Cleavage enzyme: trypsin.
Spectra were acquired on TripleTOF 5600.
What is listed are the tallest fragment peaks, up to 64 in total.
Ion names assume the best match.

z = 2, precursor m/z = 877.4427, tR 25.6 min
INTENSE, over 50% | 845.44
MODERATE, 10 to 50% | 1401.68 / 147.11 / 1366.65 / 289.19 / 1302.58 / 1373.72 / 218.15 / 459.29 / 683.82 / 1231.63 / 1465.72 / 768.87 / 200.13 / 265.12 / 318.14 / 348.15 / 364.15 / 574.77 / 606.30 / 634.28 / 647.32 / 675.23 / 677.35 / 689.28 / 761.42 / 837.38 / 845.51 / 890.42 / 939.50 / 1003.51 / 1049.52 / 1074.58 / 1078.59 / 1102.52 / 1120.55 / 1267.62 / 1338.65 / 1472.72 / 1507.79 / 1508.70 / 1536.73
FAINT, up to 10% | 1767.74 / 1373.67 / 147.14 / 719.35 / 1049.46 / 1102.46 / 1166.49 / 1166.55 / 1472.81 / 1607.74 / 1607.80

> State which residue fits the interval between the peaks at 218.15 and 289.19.
Gap: 71.04 | Match: alanine (A) | Residue mass: 71.04

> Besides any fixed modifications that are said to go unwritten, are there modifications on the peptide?
Yes, report oxidation on M2.

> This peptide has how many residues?
Length: 15 residues.

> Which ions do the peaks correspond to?
y1 +K at 147.11, y2 +A at 218.15, y3 +A at 289.19, y5 +AV at 459.29, y13 at 1507.79, b3 +VM[Oxidation]T at 348.15, b8 at 1003.51, b9 +Y at 1166.55, b11 +EA at 1366.65, b11^2 at 683.82, b12 +V at 1465.72, b13 +A at 1536.73, b13^2 at 768.87, b14 +A at 1607.74, b9-18^2 at 574.77, int(YEA) at 364.15

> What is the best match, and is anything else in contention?
VM[Oxidation]TEIREQYEAVAAK
Est. probability: 0.99
Also possible: none in contention

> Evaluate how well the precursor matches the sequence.
Using the theoretical m/z of 877.4431, one obtains an error of -0.4 ppm.

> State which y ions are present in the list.
y1, y2, y3, y5 and y13.